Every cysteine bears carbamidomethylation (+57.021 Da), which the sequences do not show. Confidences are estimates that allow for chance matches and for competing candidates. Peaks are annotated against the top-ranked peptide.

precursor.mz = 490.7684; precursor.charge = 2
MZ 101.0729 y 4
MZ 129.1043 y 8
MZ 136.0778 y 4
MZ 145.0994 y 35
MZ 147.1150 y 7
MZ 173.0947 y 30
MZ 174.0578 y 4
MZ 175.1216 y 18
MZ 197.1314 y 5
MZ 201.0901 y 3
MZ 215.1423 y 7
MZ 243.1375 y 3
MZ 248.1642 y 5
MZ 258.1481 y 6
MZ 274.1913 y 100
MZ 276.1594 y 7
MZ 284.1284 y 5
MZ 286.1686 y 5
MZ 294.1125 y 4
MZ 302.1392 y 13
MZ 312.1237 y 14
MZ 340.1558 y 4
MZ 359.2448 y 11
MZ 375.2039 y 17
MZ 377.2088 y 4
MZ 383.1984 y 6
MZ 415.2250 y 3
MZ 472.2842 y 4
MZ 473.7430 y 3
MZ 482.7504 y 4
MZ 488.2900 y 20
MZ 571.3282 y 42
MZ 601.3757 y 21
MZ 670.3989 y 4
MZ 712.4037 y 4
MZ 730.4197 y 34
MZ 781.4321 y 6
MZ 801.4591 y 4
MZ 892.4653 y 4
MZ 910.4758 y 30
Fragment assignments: y1 +R (175.12), y3 +AI (359.24), y5 +PD (571.33), y5^2+ (286.17), y6 +V (670.40), y7 +E(-h2o) (781.43), y8-NH3 (892.47), b3-NH3 (294.11), imm Q (101.07)
Peptide call: AQE(-h2o)VPDAIR (90%)
Modifications: dehydration on E3
Calculated mass: 979.5087 Da
Precursor error: +13.8 ppm
Protein match: Small ribosomal subunit protein uS5 (rpsE, A0A1D2L5F4)
Position in protein: 54-62
Taxon: Brochothrix thermosphacta
Order not shown by the fragments: A1-Q2, P5-D6, A7-I8

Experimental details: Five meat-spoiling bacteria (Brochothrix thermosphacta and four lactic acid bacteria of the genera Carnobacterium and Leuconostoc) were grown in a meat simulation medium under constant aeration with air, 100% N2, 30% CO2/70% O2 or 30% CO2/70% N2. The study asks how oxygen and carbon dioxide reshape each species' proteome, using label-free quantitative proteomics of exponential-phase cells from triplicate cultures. Conditions of this sample: material: bacterial cells; medium: meat simulation medium; time: exponential growth phase. The protease used was trypsin. The mass spectrometer used was Q Exactive HF-X, with HCD as the fragmentation method.